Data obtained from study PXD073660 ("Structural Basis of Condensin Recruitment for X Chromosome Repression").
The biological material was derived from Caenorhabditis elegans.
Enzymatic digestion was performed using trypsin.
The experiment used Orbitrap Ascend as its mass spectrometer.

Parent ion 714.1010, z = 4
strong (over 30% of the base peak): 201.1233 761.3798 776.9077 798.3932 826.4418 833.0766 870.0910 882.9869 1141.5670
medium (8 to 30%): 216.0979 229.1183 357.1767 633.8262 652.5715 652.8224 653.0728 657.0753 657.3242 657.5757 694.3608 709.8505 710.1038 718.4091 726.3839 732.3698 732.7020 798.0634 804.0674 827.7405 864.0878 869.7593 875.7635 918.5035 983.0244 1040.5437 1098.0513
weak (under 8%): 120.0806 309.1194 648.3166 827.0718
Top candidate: DIQSQSDDEALVTK(cam)YRNDLESLTR
Estimated confidence: very likely
Mods: carbamidomethylation on K14
Theoretical neutral mass: 2852.3788 Da
Backbone bonds with an ion: 14 of 23
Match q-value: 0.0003
Protein: Mitotic chromosome and X-chromosome-associated protein mix-1 (mix-1, Q09591)
Organism: Caenorhabditis elegans
Order taken from the database: D1-I2, Y15-D18, L19-R24
Annotation:
a2	201.12
int. QS	216.10
b2	229.12
b3	357.18
y10²⁺	633.83
y22⁴⁺	657.08
y22⁴⁺+i	657.32
y22⁴⁺+2i	657.58
precursor-NH3⁴⁺	709.85
precursor-NH3⁴⁺+i	710.10
y6	718.41
y11²⁺	726.38
y18³⁺	732.37
y18³⁺+i	732.70
y19³⁺	761.38
y12²⁺	776.91
y20³⁺	804.07
y13²⁺	826.44
y21³⁺	833.08
y22³⁺	875.76
y14²⁺	882.99
y15²⁺	918.50
y16²⁺	983.02
y17²⁺	1040.54
y18²⁺	1098.05
y19²⁺	1141.57